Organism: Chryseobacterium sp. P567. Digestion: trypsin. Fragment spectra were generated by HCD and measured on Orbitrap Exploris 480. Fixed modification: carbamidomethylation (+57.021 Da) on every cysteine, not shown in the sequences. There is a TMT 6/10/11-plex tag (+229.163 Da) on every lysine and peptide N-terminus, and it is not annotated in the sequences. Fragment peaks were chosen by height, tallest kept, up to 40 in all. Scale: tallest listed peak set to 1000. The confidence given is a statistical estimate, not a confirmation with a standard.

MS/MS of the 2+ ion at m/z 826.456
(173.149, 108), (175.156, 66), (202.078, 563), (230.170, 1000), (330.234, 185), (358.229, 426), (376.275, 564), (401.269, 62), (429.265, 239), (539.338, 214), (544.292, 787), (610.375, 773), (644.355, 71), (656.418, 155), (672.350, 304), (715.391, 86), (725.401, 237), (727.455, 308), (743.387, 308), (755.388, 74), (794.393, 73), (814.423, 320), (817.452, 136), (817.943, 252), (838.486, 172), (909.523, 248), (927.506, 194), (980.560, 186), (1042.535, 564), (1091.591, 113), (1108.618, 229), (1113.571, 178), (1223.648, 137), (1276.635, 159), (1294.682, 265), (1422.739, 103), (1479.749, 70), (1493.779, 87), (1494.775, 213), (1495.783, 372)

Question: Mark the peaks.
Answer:
230.17 intact tag
330.23 a1
358.23 b1
376.28 y1
401.27 a2
429.27 b2
539.34 y2
544.29 b3
610.38 y3
644.36 a4
672.35 b4
715.39 a5
725.40 y4
743.39 b5
814.42 b6
817.45 precursor-H2O++
817.94 precursor-NH3++
838.49 y5
909.52 y6
927.51 b7
980.56 y7
1042.54 b8
1091.59 y8-NH3
1108.62 y8
1113.57 b9
1223.65 y9
1276.64 b10
1294.68 y10

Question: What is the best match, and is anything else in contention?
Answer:
1) QADQAALDAYK - 99%

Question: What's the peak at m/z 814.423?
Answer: The peak at m/z 814.423 is b6: the first 6 residues (QADQAA), charge 1+.